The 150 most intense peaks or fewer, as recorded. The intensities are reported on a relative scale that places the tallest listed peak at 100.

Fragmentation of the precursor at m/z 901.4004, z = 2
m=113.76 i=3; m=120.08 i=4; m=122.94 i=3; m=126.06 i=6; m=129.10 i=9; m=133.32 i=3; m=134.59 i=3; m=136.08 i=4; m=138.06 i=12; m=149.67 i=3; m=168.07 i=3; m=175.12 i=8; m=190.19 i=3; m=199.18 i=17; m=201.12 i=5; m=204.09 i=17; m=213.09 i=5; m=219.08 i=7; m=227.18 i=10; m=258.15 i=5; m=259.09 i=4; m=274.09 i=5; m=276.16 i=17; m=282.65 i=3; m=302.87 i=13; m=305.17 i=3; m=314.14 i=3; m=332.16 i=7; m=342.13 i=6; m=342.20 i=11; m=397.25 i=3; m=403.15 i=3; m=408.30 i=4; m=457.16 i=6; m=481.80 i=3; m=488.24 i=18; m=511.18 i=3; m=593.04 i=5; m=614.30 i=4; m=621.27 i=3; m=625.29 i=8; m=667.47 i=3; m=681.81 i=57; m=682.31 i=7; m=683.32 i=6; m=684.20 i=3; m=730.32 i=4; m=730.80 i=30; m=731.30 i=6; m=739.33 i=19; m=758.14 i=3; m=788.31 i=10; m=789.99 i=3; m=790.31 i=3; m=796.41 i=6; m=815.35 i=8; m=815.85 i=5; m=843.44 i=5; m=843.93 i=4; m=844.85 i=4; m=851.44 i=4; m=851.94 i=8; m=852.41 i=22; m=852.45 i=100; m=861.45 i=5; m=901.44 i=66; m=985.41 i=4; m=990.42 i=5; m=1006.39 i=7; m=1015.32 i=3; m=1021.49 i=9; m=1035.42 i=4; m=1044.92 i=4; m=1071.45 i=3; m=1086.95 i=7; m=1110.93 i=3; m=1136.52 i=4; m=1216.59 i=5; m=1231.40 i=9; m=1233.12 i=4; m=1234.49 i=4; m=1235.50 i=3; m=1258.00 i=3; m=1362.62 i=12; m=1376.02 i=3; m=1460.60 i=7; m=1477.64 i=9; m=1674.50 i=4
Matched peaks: 129.10: y1-18, 199.18: a2, 213.09: internal DP, 227.18: b2, 258.15: y2-18, 276.16: y2, 342.13: internal DPE, 342.20: b3, 457.16: internal DPED, 488.24: y4, 625.29: y5, 681.81: y12-98(2+), 682.31: y12-98(2+)+i, 730.80: y12(2+), 731.30: y12(2+)+i, 739.33: y13-98(2+), 788.31: y13(2+), 796.41: b7, 844.85: y14(2+), 852.41: prec-98(2+), 1006.39: y8, 1021.49: y9-98, 1136.52: y10-98, 1216.59: b11-98, 1234.49: y10, 1235.50: y10+i, 1362.62: y12-98, 1460.60: y12, 1477.64: y13-98
Possible sequences:
  LLDPEDIS(ph)VDHPDEK (confidence 99%)
Mods: phosphorylation on S8
Elemental formula: C74H117N18O32P
Bond coverage: 8 of 14
Protein: Spectrin beta chain, non-erythrocytic 1 (SPTBN1, Q01082)
Location: 250-264
Residues the ladder does not order: P4-E5, D6-I7, S8-D10, P12-D13, E14-K15

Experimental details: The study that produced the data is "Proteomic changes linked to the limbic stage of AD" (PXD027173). The sample originates from Homo sapiens. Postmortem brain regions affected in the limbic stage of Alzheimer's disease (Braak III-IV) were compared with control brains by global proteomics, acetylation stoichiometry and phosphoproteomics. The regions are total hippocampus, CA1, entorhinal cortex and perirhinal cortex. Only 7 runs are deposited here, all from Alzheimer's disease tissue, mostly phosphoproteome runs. Experimental condition: material: brain tissue, entorhinal cortex; clinical group: Alzheimer's disease (Braak stage III-IV); extract: Fe(III)-IMAC phosphopeptide enrichment. The peptides result from digestion with trypsin. The instrument was Q Exactive HF, and the fragmentation method was HCD.